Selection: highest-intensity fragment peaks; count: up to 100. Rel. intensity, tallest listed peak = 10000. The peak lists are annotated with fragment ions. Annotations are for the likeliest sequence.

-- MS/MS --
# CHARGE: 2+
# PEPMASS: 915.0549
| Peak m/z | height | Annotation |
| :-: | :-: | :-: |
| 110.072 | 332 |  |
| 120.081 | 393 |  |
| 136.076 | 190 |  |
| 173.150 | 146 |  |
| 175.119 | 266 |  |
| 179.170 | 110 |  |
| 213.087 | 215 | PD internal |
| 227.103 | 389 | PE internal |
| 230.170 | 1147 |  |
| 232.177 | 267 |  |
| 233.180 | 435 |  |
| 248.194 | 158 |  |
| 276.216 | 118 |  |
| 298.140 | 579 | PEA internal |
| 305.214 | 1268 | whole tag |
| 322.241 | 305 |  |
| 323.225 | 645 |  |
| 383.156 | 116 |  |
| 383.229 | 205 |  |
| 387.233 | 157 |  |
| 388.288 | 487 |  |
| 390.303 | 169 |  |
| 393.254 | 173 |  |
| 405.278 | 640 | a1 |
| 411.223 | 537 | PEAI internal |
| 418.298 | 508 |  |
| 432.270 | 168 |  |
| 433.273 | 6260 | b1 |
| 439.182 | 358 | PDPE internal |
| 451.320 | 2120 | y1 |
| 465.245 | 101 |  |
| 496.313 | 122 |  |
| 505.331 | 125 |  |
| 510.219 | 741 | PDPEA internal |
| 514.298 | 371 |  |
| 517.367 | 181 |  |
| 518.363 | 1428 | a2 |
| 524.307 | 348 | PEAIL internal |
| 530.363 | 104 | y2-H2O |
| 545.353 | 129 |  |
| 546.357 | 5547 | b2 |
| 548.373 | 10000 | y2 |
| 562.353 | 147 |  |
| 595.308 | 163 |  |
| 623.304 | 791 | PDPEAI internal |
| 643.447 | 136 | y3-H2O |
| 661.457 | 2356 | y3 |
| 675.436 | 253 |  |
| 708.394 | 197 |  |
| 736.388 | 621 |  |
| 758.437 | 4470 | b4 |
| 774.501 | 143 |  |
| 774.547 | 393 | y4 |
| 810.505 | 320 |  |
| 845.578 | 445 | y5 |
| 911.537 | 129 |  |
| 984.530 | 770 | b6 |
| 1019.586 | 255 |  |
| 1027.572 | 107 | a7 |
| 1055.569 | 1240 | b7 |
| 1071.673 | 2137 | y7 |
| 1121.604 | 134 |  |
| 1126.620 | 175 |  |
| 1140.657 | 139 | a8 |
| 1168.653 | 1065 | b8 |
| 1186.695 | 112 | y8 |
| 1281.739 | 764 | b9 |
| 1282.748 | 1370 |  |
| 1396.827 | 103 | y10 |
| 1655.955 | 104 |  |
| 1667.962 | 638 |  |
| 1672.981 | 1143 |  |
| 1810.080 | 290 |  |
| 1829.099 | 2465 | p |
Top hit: (tmtpro)-QIPDPEAILPK(tmtpro)
Confidence in the match: 99%
Modified residues: a TMTpro tag on the N-terminus and a TMTpro tag on K11 | Bond coverage: 9 of 10 | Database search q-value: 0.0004 | Protein match: Calcium-transporting ATPase (ATP2B4, A0A9F5IN79) | Measured neutral mass: 1828.095 Da

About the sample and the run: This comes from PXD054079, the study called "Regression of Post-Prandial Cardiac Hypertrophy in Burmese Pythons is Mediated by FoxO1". Material from Python bivittatus was analysed. Experimental condition: material: heart ventricle tissue; mixed: pooled feeding timepoints (TMT multiplex). Enzyme used for proteolysis: trypsin. Data acquired on Q Exactive HF-X. Fragment m/z values are singly charged equivalents where a charge could be assigned, and as recorded otherwise.